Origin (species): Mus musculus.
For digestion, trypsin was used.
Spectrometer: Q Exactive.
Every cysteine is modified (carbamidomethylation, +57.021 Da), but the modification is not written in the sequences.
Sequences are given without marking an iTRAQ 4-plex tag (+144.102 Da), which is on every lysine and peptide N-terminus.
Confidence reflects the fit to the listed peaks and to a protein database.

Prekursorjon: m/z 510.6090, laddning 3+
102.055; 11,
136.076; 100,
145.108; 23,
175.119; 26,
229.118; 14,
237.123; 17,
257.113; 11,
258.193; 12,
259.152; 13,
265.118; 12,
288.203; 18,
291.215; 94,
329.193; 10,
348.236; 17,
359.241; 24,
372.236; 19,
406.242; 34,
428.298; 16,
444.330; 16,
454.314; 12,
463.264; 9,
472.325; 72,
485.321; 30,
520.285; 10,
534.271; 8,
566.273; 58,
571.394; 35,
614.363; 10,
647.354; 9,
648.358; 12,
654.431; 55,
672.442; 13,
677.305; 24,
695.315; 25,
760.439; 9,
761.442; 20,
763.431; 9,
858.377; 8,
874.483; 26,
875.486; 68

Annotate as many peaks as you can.
291.215: y1
406.242: y2
566.273: y3
695.315: y4
858.377: y5
258.193: b1
359.241: b2
472.325: b3
571.394: b4
672.442: b5
677.305: y4-H2O
454.314: b3-H2O
654.431: b5-H2O
444.330: a3
237.123: internal-TY-CO
265.118: internal-TY
102.055: immonium E
136.076: immonium Y
145.108: cleaved tag

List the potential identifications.
ITLVTYECDK (very strong)